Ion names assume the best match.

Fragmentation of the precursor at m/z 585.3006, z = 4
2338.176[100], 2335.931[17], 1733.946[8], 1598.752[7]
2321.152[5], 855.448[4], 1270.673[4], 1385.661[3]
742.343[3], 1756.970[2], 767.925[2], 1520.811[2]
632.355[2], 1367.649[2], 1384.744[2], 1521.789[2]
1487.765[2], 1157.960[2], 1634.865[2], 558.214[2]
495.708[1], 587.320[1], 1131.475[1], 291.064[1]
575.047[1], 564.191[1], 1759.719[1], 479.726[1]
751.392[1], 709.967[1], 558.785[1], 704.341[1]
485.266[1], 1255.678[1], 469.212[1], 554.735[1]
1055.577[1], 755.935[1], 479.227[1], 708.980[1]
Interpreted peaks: 855.448 -> y6 | 1055.577 -> y8 +TV | 1270.673 -> y10 +SQ | 1520.811 -> y12 +HI | 1634.865 -> y13 +N | 704.341 -> b6 | 1598.752 -> b14 | 469.212 -> b8-H2O(2+) | 1367.649 -> b12-NH3 | 2338.176 -> p
Top candidate: RMESSINHISQTVDIHK(+86.04)EK
Match probability: 30%
Not ruled out: RMESSINHISQTVDIHKEK(+86.04), probability 5%
Precursor neutral mass: 2337.173 Da

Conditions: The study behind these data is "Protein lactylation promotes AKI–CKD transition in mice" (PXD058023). Source organism: Mus musculus. Sample details: material: kidney. Proteolysis was carried out with trypsin. The mass spectrometer used for acquisition was timsTOF Pro. The software merged each recognised isotope cluster into one peak at charge 1.